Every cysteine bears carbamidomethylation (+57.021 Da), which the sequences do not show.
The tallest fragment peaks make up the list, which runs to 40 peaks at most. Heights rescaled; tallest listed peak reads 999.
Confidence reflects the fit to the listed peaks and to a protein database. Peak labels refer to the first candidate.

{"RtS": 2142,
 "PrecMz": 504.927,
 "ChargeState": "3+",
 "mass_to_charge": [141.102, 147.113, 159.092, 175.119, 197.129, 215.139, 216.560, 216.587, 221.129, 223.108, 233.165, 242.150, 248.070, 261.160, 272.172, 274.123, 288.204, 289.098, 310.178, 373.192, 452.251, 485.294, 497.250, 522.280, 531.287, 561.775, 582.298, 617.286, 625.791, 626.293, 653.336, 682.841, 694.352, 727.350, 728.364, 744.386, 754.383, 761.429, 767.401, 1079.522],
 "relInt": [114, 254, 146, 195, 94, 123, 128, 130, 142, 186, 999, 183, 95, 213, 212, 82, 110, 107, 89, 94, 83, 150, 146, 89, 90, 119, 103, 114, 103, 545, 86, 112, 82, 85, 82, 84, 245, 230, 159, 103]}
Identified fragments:
- 147.113: y1 +K
- 582.298: y5
- 653.336: y6 +A
- 754.383: y7 +T
- 274.123: b2 +LC
- 497.250: b5-H2O
- 242.150: internal-AGI
- 289.098: internal-CAG
- 373.192: internal-AGIM
Hits:
1) LCAGIMITASHNPK [90%]
PTMs: only the fixed ones; Chemical formula: C64H109N19O19S2; Calculated monoisotopic mass: 1511.7589 Da; Explained intensity: 20%; Backbone bonds with an ion: 5 of 13; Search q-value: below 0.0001; From protein: PGM2 protein (PGM2, A6QQ11); Position in protein: 171-184; Measured neutral mass: 1511.759 Da; Order not shown by the fragments: L1-C2, A3-I7, S10-P13

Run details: The sample originates from Bos taurus. Sample details: material: anterior pituitary; time: 21 weeks of age. Protein cleavage by trypsin. The fragmentation method was HCD, and the measurements were made on Q Exactive HF.